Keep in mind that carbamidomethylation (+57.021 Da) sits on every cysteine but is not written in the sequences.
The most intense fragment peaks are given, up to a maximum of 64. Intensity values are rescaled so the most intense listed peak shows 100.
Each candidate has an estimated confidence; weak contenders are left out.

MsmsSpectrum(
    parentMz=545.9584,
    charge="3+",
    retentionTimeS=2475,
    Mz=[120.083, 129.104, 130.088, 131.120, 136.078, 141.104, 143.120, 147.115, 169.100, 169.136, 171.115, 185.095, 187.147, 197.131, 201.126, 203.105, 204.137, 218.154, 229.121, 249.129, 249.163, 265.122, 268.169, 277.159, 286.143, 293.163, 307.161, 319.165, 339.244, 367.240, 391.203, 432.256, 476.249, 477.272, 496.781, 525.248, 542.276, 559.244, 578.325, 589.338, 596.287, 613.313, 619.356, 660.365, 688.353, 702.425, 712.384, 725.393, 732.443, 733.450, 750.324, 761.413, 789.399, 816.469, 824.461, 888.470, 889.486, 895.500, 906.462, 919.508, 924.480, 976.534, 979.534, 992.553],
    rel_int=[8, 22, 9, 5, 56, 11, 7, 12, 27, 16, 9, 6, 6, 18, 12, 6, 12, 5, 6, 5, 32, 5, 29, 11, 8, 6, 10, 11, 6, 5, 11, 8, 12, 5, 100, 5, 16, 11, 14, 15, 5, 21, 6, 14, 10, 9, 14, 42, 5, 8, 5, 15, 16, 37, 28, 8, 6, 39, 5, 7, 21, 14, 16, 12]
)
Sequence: KNGQNAVYTIDIDGK [confident, 99%]
PTMs: none
Formula: C70H114N20O25
Precursor mass error: +16.5 ppm
Source protein: Large ribosomal subunit protein bL25 (rplY, A0AAW9JXA6)
Location: 54-68
Species: Carnobacterium maltaromaticum
Observed mass: 1634.853 Da
Order not fixed by the main ion series: K1-N5, I10-D11
Assigned peaks: 129.104 [y1-H2O+] | 130.088 [y1-NH3+] | 136.078 [Y immonium] | 147.115 [y1+] | 204.137 [y2+] | 286.143 [IDG internal] | 307.161 [b6++] | 319.165 [y3+] | 432.256 [y4+] | 525.248 [b5-NH3+] | 542.276 [b5+] | 596.287 [b6-NH3+] | 613.313 [b6+] | 660.365 [y6+] | 688.353 [y13-H2O++] | 712.384 [b7+] | 761.413 [y7+] | 906.462 [y8-H2O+] | 924.480 [y8+]
Likely co-fragmented peptide: VPAVFTASATK (2+, m/z 546.32): 197.131 [b2+] | 268.169 [b3+] | 367.240 [b4+] | 477.272 [y5+] | 578.325 [y6+] | 725.393 [y7+] | 824.461 [y8+] | 895.500 [y9+] | 992.553 [y10+]

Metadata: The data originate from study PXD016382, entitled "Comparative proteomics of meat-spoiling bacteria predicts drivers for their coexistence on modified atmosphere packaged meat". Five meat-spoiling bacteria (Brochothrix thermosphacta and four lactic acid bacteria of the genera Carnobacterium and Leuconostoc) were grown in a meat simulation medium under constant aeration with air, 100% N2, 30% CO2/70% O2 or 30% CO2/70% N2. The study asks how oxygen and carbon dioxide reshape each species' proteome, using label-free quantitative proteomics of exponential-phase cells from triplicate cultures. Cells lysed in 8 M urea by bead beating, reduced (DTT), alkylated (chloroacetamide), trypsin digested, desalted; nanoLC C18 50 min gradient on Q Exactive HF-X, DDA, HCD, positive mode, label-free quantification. Recorded for this sample: material: bacterial cells; medium: meat simulation medium; time: exponential growth phase. Digestion: trypsin. Spectra were recorded on Q Exactive HF-X using HCD fragmentation.